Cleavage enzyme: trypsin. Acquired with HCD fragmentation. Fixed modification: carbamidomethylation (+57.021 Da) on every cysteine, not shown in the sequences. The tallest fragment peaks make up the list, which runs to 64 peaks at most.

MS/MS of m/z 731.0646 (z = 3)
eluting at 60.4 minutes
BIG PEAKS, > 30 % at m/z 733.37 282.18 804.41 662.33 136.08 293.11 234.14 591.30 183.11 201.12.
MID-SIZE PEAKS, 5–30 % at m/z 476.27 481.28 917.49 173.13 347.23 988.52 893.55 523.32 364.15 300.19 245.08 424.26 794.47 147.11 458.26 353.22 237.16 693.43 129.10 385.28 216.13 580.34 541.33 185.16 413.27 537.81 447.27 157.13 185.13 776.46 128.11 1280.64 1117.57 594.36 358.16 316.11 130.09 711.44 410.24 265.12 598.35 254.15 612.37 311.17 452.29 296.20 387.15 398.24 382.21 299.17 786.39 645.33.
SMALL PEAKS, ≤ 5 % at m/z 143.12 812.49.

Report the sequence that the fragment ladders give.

Taking the precursor at m/z 731.0646 with its charge of 3+, we get a neutral mass of 2190.172 Da.

The y series goes from the C-terminus, and its starting value is water plus a proton (19.018):
y1 147.11: +128.09 = K
y2 234.14: +87.03 = S
y3 347.23: +113.09 = L/I
y4 476.27: +129.04 = E
y5 591.30: +115.03 = D
y6 662.33: +71.03 = A
y7 733.37: +71.04 = A
y8 804.41: +71.04 = A
y9 917.49: +113.08 = L/I
y10 988.52: +71.03 = A
y11 1117.57: +129.05 = E
y12 1280.64: +163.07 = Y
Last y ion to MH+: 910.54 = an unresolved gap

For the b series, read from the N-terminus and start from a proton (1.007):
b2 201.12: +200.11 = maybe L/I + S, or T + V; order not shown
b3 300.19: +99.07 = V
b4 413.27: +113.08 = L/I
b? 541.33: +128.06 = maybe Q, or A + G; order not shown
b? 598.35: +57.02 = G
b? 711.44: +113.09 = L/I
b? 812.49: +101.05 = T

The complement of y 1280.64 lies 99.06 from b 812.49: V

These singly charged ions give only part of the sequence: [200.11 Da]VL[128.06 Da]GLTVYEALAAADELSK. Read L as L or I.

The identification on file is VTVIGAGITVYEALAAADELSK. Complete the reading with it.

VT accounts for the 200.11 gap (calc. 200.116).
GA accounts for the 128.06 gap (calc. 128.059).
Its calculated mass is 2190.178 Da, and the precursor gives 2190.172.

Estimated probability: 99%
Fragment assignments: 129.10 (y1-H2O+), 130.09 (y1-NH3+), 136.08 (imm Y), 147.11 (y1+), 157.13 (int(AL-CO)), 173.13 (a2+), 183.11 (b2-H2O+), 185.13 (int(AL)), 201.12 (b2+), 216.13 (y2-H2O+), 234.14 (y2+), 245.08 (int(DE)), 265.12 (int(YE-CO)), 282.18 (b3-H2O+), 293.11 (int(YE)), 299.17 (int(IGAG)), 300.19 (b3+), 316.11 (int(ADE)), 347.23 (y3+), 358.16 (int(DEL)), 364.15 (int(YEA)), 385.28 (a4+), 387.15 (int(AADE)), 413.27 (b4+), 452.29 (b5-H2O+), 458.26 (y4-H2O+), 476.27 (y4+), 523.32 (b6-H2O+), 541.33 (b6+), 580.34 (b7-H2O+), 591.30 (y5+), 598.35 (b7+), 662.33 (y6+), 693.43 (b8-H2O+), 711.44 (b8+), 733.37 (y7+), 794.47 (b9-H2O+), 804.41 (y8+), 812.49 (b9+), 893.55 (b10-H2O+), 917.49 (y9+), 988.52 (y10+), 1117.57 (y11+), 1280.64 (y12+)